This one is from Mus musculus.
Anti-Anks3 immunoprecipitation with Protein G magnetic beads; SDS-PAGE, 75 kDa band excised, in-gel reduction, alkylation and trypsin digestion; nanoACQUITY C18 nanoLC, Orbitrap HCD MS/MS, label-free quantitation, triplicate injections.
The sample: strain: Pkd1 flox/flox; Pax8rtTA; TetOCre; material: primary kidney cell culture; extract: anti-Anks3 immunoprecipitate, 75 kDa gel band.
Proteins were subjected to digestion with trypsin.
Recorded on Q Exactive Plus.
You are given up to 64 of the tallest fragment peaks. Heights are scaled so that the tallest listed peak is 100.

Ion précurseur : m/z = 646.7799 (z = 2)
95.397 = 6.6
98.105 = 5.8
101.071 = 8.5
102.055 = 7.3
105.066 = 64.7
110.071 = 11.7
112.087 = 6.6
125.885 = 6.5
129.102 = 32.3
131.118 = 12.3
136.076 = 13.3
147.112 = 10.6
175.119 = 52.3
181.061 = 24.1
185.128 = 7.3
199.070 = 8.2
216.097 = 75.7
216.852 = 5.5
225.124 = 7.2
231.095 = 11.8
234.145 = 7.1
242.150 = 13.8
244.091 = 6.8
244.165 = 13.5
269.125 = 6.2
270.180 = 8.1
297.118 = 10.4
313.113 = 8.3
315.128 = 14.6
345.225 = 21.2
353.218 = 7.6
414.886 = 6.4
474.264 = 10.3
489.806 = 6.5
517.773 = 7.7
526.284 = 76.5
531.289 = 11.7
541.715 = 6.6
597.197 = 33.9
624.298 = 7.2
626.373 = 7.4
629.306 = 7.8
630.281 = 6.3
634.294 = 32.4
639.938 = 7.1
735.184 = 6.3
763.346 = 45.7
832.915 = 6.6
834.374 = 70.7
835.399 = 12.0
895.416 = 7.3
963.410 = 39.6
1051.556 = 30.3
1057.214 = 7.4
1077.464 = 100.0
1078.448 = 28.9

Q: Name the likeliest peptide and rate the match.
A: SQNEAEC(cam)EGLR
Certainty: 99%

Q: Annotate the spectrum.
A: imm. Q = 101.071; imm. E = 102.055; imm. R-17 = 112.087; y1 = 175.119; b2-17 = 199.070; b2 = 216.097; int NE = 244.091; int NEA-18 = 297.118; b3-17 = 313.113; int NEA = 315.128; y3 = 345.225; y4 = 474.264; y5 = 634.294; y6 = 763.346; y7 = 834.374; y8 = 963.410; y9 = 1077.464

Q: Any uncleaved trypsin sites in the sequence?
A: Missed sites: 0.